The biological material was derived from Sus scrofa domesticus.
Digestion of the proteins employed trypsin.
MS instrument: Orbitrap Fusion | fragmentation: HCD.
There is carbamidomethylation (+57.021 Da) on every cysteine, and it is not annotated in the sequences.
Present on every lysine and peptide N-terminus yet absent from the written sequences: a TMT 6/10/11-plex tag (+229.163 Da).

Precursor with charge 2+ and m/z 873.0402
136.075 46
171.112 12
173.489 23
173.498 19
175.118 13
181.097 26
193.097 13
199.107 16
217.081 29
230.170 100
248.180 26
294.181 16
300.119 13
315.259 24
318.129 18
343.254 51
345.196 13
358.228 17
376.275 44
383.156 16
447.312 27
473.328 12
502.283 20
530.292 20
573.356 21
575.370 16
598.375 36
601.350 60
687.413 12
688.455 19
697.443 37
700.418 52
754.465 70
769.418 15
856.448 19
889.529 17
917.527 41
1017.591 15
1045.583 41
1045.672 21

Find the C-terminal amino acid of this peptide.
That is lysine (K).

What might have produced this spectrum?
QSGVVPFILQAK
Estimated probability: 0.99

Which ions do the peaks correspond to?
376.275 -> y1+; 447.312 -> y2+; 575.370 -> y3+; 688.455 -> y4+; 358.228 -> b1+; 502.283 -> b3+; 601.350 -> b4+; 700.418 -> b5+; 573.356 -> a4+; 230.170 -> cleaved tag

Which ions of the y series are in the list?
y1, y2, y3 and y4.

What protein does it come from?
Collagen alpha-3(VI) chain (COL6A3, A0A8D0XST9), residues 964 to 975 (other genes whose proteins hold it: 97).